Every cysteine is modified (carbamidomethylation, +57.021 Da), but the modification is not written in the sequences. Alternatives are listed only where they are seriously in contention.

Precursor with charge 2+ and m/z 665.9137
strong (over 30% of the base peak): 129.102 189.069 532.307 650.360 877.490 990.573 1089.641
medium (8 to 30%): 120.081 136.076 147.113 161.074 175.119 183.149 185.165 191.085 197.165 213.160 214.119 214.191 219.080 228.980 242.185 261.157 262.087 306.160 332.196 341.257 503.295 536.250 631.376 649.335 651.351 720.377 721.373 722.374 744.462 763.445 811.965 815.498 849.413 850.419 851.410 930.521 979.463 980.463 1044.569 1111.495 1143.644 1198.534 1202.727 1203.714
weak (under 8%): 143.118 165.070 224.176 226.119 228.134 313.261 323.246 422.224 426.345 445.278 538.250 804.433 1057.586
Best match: KIVINIFGGITR (confidence 99%)
Mods: none | Calculated monoisotopic mass: 1329.8133 Da | Error: -0.3 ppm | Bond coverage: 8 of 11 | Measured neutral mass: 1329.813 Da | Order not shown by the fragments: G8-T11
Assigned peaks:
175.119 → y1 +R
503.295 → y5
650.360 → y6 +F
763.445 → y7 +I
877.490 → y8 +N
990.573 → y9 +I
1089.641 → y10 +V
1202.727 → y11 +I
242.185 → b2 +KI
341.257 → b3 +V
224.176 → b2-H2O
323.246 → b3-H2O
214.191 → a2
313.261 → a3
228.134 → int. GGI
120.081 → F immonium

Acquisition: Conditions of this sample: organism: Metallosphaera javensis and Candidatus Micrarchaeota ARM-1; material: whole cells; treatment: co-culture with symbiont ARM-1. The protein sample was treated with trypsin for digestion. Peptides were fragmented with HCD and the spectra were recorded on Orbitrap Exploris 480.